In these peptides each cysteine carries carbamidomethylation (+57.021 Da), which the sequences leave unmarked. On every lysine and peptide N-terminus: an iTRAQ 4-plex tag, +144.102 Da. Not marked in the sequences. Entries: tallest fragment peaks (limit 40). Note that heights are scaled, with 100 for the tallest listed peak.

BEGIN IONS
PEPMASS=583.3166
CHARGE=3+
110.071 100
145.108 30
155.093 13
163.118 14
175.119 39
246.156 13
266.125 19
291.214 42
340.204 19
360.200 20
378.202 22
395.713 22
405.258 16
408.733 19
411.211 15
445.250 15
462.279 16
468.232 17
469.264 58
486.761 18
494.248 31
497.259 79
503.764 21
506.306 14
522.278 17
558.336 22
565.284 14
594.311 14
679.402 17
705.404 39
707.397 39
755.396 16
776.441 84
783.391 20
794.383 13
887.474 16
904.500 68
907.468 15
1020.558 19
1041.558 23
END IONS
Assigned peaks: 175.119 [y1+ +R]; 445.250 [y4+ +QAA]; 558.336 [y5+ +L]; 705.404 [y6+ +F]; 776.441 [y7+ +A]; 904.500 [y8+ +Q]; 1041.558 [y9+ +H]; 246.156 [b1+ +T]; 360.200 [b2+ +N]; 497.259 [b3+ +H]; 594.311 [b4+ +P]; 707.397 [b5+ +L]; 486.761 [b7++ +HQ]; 522.278 [b8++ +A]; 887.474 [y8-NH3+]; 469.264 [a3+]; 679.402 [a5+]; 266.125 [internal HQ]; 110.071 [imm H]; 145.108 [whole tag]
Peptide: TNHPLHQAFLQAAR
Confidence: high
Modifications: only the fixed ones
Molecular formula: C75[13C]3H122N25[15N]O20
Intensity explained: 66%
Bond coverage: 11 of 13
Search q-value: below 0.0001
Protein: Choline dehydrogenase, mitochondrial (Chdh, Q8BJ64)
Position in protein: 196-209
Species: Mus musculus

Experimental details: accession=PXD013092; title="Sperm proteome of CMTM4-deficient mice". Sample origin: Mus musculus. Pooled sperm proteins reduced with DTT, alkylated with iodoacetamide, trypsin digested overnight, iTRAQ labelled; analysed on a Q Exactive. Digestion protease: trypsin. Instrument | Q Exactive.